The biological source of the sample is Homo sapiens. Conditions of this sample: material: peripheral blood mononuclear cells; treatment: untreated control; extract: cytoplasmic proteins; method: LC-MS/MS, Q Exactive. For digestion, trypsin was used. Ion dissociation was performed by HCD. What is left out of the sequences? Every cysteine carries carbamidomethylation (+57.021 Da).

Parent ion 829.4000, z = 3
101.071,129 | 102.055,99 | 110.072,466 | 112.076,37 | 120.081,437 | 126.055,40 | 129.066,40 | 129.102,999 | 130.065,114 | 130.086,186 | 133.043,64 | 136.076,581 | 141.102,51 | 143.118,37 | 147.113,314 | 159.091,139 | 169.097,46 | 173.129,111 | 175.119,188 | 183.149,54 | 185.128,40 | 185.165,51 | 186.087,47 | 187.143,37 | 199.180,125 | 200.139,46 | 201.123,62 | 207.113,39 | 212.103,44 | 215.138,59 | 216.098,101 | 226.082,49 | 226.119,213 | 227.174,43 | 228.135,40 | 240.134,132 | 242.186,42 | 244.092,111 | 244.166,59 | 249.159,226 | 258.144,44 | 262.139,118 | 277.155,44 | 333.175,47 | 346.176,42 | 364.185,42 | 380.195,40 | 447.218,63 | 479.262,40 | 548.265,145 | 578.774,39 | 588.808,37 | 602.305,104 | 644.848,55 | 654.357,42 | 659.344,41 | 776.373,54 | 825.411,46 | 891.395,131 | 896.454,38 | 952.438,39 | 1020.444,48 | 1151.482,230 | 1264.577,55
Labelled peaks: [(102.055, "a1"), (110.072, "immonium H"), (129.102, "y1-18"), (130.086, "y1-17"), (147.113, "y1"), (216.098, "a2"), (226.082, "b2-18"), (244.092, "b2"), (262.139, "y2"), (333.175, "y3"), (447.218, "y4"), (479.262, "internal VIEH"), (548.265, "y5"), (602.305, "b10-18^2"), (659.344, "b11-17^2"), (776.373, "y7"), (825.411, "b7-17"), (891.395, "y8"), (1020.444, "y9"), (1151.482, "y10"), (1264.577, "y11")]
Hits:
  ENKNEKVIEHIMEDLDTNADK via the M+1 peak, probability 70%
  ENKN[+0.9840]EKVIEHIMEDLDTNADK, probability 15%
Species: Homo sapiens | Measured neutral mass: 2485.178 Da (M+1 peak)